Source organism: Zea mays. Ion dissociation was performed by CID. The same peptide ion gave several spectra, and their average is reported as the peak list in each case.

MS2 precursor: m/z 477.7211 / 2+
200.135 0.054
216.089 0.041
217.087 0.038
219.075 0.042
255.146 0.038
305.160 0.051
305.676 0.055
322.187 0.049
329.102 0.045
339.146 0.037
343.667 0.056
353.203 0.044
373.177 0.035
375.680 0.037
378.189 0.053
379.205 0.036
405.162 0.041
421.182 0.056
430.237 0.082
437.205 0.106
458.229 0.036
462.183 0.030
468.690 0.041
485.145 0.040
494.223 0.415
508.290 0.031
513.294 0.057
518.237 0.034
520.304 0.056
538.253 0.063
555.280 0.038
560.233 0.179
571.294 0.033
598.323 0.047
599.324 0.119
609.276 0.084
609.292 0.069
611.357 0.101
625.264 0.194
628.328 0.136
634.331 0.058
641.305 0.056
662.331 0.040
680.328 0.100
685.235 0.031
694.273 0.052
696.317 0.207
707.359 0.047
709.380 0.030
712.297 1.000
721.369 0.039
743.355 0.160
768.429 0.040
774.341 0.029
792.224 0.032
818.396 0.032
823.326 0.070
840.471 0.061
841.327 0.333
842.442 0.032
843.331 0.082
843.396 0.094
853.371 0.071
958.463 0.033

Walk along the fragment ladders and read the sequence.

Precursor at m/z 477.7211 and 2+, hence neutral mass 953.428 Da.

From a start of water plus a proton (19.018), the y ions read from the C-terminal end:
y(n) 437.205: +418.187 = a gap, not read here
y(n) 494.223: +57.018 = G
y(n) 625.264: +131.041 = M
y(n) 712.297: +87.033 = S
y(n) 841.327: +129.030 = E
Intact peptide (MH+) less the final y ion: 113.11 = L/I

Reading, N- to C-terminus: LESMG[418.187] (unresolved stretches are given as masses). L is written for L/I.

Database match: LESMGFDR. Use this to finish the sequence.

The gap of 418.187 is FDR, calculated 418.196.
The whole peptide comes to 953.428 Da, against 953.428 measured.

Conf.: confident
Ion assignments:
- 712.297: y6
- 494.223: y4
- 841.327: y7
- 625.264: y5
- 437.205: y3
- 823.326: y7-H2O
- 421.182: y7²⁺
- 694.273: y6-H2O
- 219.075: internal SM
- 468.690: precursor-H2O²⁺
- 518.237: b5